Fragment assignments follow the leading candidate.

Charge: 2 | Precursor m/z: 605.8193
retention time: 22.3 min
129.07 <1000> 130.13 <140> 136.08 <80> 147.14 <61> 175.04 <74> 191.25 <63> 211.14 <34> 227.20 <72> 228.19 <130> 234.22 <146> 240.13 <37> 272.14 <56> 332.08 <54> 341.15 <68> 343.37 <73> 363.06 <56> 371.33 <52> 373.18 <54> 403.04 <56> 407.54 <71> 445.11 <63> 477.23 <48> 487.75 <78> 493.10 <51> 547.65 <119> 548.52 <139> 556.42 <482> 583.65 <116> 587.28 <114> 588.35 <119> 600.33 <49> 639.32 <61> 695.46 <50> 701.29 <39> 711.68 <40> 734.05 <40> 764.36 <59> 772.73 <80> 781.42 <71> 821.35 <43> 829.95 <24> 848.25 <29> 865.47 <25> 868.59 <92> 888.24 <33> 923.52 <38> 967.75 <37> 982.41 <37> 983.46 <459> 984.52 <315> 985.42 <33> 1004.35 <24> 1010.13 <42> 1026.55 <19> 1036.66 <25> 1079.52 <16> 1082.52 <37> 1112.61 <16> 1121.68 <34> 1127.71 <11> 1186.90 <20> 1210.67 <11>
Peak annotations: 129.07 = y(1)-H2O; 147.14 = y(1); 211.14 = b(2)-NH3; 228.19 = b(2); 234.22 = y(2); 343.37 = b(3); 556.42 = y(10)²⁺; 701.29 = b(7); 764.36 = y(7)-NH3; 781.42 = y(7); 868.59 = y(8); 983.46 = y(9); 984.52 = y(9) isotope; 1036.66 = a(10)
Leading candidate: VKDSSLAFESK
Confidence in the match: 99%
Elemental formula: C53H87N13O19
Monoisotopic mass: 1209.6241 Da
Error: -0.1 ppm
Share of listed intensity explained: 53%
Bond coverage: 7 of 10
Protein: Serine/threonine-protein kinase MRCK beta (Cdc42bpb, Q7TT50)
Precursor neutral mass: 1209.624 Da
Stretches of unproven order: S5-A7, F8-E9

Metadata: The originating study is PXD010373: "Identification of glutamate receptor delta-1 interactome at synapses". Species of origin: Mus musculus. Cleavage enzyme: trypsin. The peptide ions were fragmented by HCD; the mass spectrometer was Orbitrap Fusion Lumos. The fragment scans are low resolution (about ±0.5 m/z).